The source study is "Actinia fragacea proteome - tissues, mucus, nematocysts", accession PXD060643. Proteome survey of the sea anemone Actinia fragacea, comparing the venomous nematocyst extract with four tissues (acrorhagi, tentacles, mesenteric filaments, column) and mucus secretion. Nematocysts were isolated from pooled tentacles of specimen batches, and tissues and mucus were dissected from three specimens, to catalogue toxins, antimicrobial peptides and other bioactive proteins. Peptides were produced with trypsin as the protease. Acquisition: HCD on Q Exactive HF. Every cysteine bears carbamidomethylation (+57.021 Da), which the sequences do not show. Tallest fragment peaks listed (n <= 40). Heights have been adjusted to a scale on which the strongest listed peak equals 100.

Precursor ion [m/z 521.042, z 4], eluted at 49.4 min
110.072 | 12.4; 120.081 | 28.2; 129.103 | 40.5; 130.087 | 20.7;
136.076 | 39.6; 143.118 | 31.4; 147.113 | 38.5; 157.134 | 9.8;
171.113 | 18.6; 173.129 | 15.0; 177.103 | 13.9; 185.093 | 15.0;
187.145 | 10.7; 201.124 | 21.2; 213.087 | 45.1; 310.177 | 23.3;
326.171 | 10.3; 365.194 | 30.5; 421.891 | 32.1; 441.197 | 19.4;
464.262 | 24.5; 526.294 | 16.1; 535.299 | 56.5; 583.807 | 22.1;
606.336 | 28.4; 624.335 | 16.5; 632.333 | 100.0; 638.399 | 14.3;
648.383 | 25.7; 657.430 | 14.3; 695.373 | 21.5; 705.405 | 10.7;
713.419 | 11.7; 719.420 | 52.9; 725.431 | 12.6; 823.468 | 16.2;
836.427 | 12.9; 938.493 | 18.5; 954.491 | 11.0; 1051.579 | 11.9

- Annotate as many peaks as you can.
  110.072: immonium H | 129.103: y1-18 | 130.087: y1-17 | 136.076: immonium Y | 143.118: internal VA-28 | 147.113: y1 | 171.113: internal VA | 185.093: internal PD-28 | 213.087: internal PD | 310.177: y2 | 326.171: internal PDL | 365.194: b3 | 421.891: y11(3+) | 441.197: internal PDLD | 464.262: b4 | 526.294: y9(2+) | 535.299: b5 | 583.807: y10(2+) | 624.335: y5 | 632.333: y11(2+) | 648.383: b6 | 695.373: y6 | 719.420: b7 | 823.468: y7 | 938.493: y8 | 1051.579: y9

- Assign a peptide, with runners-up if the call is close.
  {"LNHVAIAVPDLDKASNLYK": 0.99}

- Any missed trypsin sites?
  Number missed: 1, directly after K13.

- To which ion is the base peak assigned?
  That peak, m/z 632.333, is y11(2+): the last 11 residues (PDLDKASNLYK), charge 2+.

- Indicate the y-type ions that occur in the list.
  y1, y2, y5, y6, y7, y8, y9, y10 and y11.

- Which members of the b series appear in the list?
  b3, b4, b5, b6 and b7.